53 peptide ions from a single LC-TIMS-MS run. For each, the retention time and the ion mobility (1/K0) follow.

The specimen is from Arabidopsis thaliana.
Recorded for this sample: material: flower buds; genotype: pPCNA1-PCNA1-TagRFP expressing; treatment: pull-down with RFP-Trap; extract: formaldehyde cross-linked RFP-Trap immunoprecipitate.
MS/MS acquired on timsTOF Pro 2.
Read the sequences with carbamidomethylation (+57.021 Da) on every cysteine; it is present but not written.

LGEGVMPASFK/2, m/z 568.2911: 40.0 min, 1/K0 0.871
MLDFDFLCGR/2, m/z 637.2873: 71.1 min, 1/K0 0.919
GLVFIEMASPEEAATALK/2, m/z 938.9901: 72.7 min, 1/K0 1.120
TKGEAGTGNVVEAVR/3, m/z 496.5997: 16.5 min, 1/K0 0.829
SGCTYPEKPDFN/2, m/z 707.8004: 21.9 min, 1/K0 0.935
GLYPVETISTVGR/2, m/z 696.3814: 48.8 min, 1/K0 0.963
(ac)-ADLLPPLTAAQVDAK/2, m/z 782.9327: 73.0 min, 1/K0 1.090
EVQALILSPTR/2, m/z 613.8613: 44.9 min, 1/K0 0.899
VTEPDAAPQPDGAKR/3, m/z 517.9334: 12.6 min, 1/K0 0.819
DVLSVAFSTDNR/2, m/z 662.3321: 50.3 min, 1/K0 0.954
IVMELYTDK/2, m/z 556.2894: 38.6 min, 1/K0 0.877
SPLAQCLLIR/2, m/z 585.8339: 50.7 min, 1/K0 0.893
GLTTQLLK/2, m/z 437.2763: 35.3 min, 1/K0 0.801
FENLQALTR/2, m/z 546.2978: 37.0 min, 1/K0 0.851
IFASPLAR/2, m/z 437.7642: 35.4 min, 1/K0 0.788
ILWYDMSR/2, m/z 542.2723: 50.8 min, 1/K0 0.886
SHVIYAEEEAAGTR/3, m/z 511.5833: 16.1 min, 1/K0 0.772
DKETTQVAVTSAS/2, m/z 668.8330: 14.9 min, 1/K0 0.924
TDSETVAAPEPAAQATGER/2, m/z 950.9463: 19.6 min, 1/K0 1.103
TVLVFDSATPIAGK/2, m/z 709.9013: 54.1 min, 1/K0 0.956
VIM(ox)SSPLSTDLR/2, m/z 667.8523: 35.3 min, 1/K0 0.948
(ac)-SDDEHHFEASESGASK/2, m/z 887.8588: 12.7 min, 1/K0 1.057
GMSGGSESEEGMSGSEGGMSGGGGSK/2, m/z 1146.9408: 14.0 min, 1/K0 1.157
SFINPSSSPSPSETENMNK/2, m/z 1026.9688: 30.2 min, 1/K0 1.142
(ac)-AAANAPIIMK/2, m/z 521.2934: 42.6 min, 1/K0 0.840
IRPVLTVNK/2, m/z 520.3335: 21.9 min, 1/K0 0.849
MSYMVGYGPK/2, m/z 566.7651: 31.2 min, 1/K0 0.875
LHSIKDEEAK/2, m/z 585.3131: 11.6 min, 1/K0 0.928
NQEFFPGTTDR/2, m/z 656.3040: 29.8 min, 1/K0 0.919
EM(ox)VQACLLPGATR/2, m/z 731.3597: 36.1 min, 1/K0 0.966
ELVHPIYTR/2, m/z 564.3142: 23.4 min, 1/K0 0.904
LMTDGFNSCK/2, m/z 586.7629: 22.6 min, 1/K0 0.879
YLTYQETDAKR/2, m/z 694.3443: 14.8 min, 1/K0 0.965
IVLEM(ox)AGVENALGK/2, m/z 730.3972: 43.5 min, 1/K0 0.967
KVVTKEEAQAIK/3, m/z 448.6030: 11.8 min, 1/K0 0.769
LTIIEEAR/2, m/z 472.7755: 30.2 min, 1/K0 0.822
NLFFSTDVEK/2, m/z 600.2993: 49.4 min, 1/K0 0.916
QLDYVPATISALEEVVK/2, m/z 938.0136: 76.8 min, 1/K0 1.136
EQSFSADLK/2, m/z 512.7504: 22.5 min, 1/K0 0.832
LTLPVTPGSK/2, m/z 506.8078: 37.6 min, 1/K0 0.819
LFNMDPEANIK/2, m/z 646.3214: 47.1 min, 1/K0 0.932
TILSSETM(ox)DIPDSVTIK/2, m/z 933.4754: 52.5 min, 1/K0 1.123
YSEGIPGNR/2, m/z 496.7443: 14.7 min, 1/K0 0.804
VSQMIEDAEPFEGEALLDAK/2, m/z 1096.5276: 65.1 min, 1/K0 1.215
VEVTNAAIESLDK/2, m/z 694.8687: 39.5 min, 1/K0 0.952
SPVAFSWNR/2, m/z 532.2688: 40.2 min, 1/K0 0.834
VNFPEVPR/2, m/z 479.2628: 37.0 min, 1/K0 0.800
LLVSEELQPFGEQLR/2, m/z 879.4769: 65.9 min, 1/K0 1.088
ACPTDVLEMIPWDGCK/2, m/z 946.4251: 73.8 min, 1/K0 1.072
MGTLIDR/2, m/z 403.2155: 22.0 min, 1/K0 0.758
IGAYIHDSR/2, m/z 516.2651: 14.4 min, 1/K0 0.843
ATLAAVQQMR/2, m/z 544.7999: 25.4 min, 1/K0 0.834
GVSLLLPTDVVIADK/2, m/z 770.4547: 72.0 min, 1/K0 1.045